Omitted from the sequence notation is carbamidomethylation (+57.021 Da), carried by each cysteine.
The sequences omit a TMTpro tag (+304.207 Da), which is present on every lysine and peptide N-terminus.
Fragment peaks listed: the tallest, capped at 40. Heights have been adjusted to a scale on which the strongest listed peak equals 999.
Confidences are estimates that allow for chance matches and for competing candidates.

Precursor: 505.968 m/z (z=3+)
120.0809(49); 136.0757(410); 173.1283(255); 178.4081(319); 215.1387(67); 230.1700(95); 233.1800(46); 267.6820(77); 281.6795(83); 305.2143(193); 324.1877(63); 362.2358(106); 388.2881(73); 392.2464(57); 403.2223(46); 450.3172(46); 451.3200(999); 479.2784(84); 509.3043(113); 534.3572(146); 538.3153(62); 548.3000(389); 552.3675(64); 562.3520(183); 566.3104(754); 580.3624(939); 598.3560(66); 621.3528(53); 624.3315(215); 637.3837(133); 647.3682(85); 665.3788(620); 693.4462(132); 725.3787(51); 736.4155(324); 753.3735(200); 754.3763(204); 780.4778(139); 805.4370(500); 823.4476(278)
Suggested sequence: SSSVASLEK
ID confidence: 0.99
Alternative assignments: n/a
Molecular formula: C53[13C]14H116N12[15N]4O22
Taxon: Homo sapiens
Order taken from the database: none
Peak identities: 281.6795 (y2-H2O++) | 305.2143 (cleaved tag) | 392.2464 (b1) | 451.3200 (y1) | 479.2784 (b2) | 538.3153 (a3) | 548.3000 (b3-H2O) | 562.3520 (y2-H2O) | 566.3104 (b3) | 580.3624 (y2) | 637.3837 (a4) | 647.3682 (b4-H2O) | 665.3788 (b4) | 693.4462 (y3) | 736.4155 (b5) | 780.4778 (y4) | 805.4370 (b6-H2O) | 823.4476 (b6)

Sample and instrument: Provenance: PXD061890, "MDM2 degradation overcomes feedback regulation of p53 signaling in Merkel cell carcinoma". Derived from Homo sapiens. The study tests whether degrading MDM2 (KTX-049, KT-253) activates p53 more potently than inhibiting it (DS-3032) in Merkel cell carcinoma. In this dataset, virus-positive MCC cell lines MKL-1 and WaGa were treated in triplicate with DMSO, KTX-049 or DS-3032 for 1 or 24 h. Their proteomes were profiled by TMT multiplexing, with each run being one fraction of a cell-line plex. Proteins were digested with trypsin. Spectra were acquired by HCD fragmentation; the instrument was Orbitrap Fusion Lumos.